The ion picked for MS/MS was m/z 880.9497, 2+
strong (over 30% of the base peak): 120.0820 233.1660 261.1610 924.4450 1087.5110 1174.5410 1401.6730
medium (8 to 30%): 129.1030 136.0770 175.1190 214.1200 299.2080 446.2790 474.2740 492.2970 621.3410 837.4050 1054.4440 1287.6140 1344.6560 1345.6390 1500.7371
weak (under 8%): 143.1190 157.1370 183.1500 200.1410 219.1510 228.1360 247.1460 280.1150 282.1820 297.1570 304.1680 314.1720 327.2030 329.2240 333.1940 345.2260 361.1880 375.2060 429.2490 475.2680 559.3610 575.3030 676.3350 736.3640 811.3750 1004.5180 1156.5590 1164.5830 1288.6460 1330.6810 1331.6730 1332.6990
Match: IFVGGISYSTDEFGLR (99%)
Modifications: none; Calculated monoisotopic mass: 1759.8781 Da; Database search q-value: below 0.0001; Measured neutral mass: 1759.885 Da; Residues the ladder does not order: I1-F2, G14-L15
Ion assignments: 120.0820 imm F, 136.0770 imm Y, 175.1190 y1, 214.1200 internal VGG, 219.1510 internal FV-28, 228.1360 internal GGI, 233.1660 a2, 247.1460 internal FV, 261.1610 b2, 304.1680 internal FVG, 327.2030 internal VGGI, 345.2260 y3, 361.1880 internal FVGG, 446.2790 a5, 474.2740 b5, 475.2680 y4-17, 492.2970 y4, 621.3410 y5, 736.3640 y6, 837.4050 y7, 924.4450 y8, 1087.5110 y9, 1174.5410 y10, 1287.6140 y11, 1344.6560 y12, 1401.6730 y13, 1500.7371 y14

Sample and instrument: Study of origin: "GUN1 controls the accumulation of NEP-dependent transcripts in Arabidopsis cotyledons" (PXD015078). Material from Arabidopsis thaliana was analysed. Experimental condition: strain: Col-0; genotype: wild type; material: seedlings (cotyledons); treatment: none (no lincomycin); time: 6 days after sowing; extract: soluble protein fraction. The protein sample was treated with trypsin for digestion. Spectra were acquired on Q Exactive.